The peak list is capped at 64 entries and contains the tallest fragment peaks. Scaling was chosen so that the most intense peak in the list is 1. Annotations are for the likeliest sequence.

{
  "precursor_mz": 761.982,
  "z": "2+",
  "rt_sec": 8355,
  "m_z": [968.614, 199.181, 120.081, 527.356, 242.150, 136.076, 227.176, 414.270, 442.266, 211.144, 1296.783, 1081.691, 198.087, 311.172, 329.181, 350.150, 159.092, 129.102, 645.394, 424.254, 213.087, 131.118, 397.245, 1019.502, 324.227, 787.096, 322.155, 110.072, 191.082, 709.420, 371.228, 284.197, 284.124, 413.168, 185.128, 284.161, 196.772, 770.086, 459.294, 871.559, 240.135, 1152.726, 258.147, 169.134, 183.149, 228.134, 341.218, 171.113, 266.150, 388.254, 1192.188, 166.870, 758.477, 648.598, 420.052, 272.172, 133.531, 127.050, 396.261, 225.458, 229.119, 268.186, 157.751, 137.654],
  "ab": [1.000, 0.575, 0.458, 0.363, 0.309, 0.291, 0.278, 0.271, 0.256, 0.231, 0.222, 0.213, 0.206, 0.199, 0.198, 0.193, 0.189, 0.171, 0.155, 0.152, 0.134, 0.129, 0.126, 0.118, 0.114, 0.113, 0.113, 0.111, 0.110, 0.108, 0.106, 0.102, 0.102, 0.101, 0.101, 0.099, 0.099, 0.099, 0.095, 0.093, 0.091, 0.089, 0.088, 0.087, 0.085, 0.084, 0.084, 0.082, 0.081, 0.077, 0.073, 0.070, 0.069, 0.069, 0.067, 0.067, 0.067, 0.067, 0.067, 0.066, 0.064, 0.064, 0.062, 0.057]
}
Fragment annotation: 388.254 y3 +QLK, 459.294 y4 +A, 645.394 y6 +SV, 758.477 y7 +L, 871.559 y8 +L, 968.614 y9 +P, 1081.691 y10 +L, 1152.726 y11 +A, 1296.783 y13 +GS, 227.176 b2 +LL, 284.197 b3 +G, 371.228 b4 +S, 442.266 b5 +A, 129.102 y1-18, 424.254 b5-18, 199.181 a2, 414.270 a5, 240.135 int. LGS-18, 258.147 int. LGS, 324.227 int. LPL, 329.181 int. LGSA
Best hit: LLGSALPLLSVAQLK
Confidence: 99%
Modified residues: none | Formula: C71H127N17O19 | Calculated mass: 1521.9494 Da | Matched intensity: 45% | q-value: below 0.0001 | From protein: Myb-binding protein 1A (mybbp1a, A0A8C4F7H1) | Taxon: Dicentrarchus labrax

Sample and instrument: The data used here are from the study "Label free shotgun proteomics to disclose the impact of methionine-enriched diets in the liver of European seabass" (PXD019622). The sample under study is from Dicentrarchus labrax. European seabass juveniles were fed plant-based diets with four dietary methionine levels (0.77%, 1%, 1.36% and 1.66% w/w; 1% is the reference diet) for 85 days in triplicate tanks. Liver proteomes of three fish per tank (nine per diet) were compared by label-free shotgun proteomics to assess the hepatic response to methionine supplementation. Recorded for this sample: material: liver; time: 85 days of feeding. The peptides come from proteins digested with trypsin. The instrument in this experiment was Q Exactive.